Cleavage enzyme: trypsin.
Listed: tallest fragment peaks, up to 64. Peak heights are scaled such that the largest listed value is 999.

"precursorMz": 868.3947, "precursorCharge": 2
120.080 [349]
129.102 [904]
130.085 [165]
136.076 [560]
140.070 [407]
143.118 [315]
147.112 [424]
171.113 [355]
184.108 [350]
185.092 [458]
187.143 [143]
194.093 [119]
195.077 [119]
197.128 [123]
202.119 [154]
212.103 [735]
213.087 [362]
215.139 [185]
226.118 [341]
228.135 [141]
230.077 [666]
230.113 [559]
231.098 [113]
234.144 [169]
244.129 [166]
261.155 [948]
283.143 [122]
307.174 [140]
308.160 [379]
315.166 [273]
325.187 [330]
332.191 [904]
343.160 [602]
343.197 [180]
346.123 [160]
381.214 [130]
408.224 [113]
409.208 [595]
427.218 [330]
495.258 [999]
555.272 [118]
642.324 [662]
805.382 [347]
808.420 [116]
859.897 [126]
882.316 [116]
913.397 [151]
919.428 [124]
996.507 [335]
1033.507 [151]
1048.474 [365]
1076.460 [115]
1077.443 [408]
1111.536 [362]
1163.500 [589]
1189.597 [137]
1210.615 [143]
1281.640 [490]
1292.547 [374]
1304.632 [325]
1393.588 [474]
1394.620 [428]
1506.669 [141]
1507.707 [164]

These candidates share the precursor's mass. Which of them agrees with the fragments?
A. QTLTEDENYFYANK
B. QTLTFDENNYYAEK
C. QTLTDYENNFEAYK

Option A.

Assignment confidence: 99%
Fragment matches:
- 120.080: F immonium
- 129.102: y1-H2O
- 130.085: y1-NH3
- 136.076: Y immonium
- 147.112: y1
- 187.143: int(TL-CO)
- 197.128: int(TL-H2O)
- 202.119: a2
- 212.103: b2-H2O
- 213.087: b2-NH3
- 215.139: int(TL)
- 230.113: b2
- 231.098: int(TE)
- 244.129: y2-NH3
- 261.155: y2
- 315.166: y3-NH3
- 325.187: b3-H2O
- 332.191: y3
- 343.197: b3
- 346.123: int(TED)
- 427.218: b4-NH3
- 495.258: y4
- 555.272: b5-H2O
- 642.324: y5
- 805.382: y6
- 913.397: b8-H2O
- 919.428: y7
- 1048.474: y8
- 1076.460: b9-H2O
- 1077.443: b9-NH3
- 1163.500: y9
- 1292.547: y10
- 1393.588: y11
- 1506.669: y12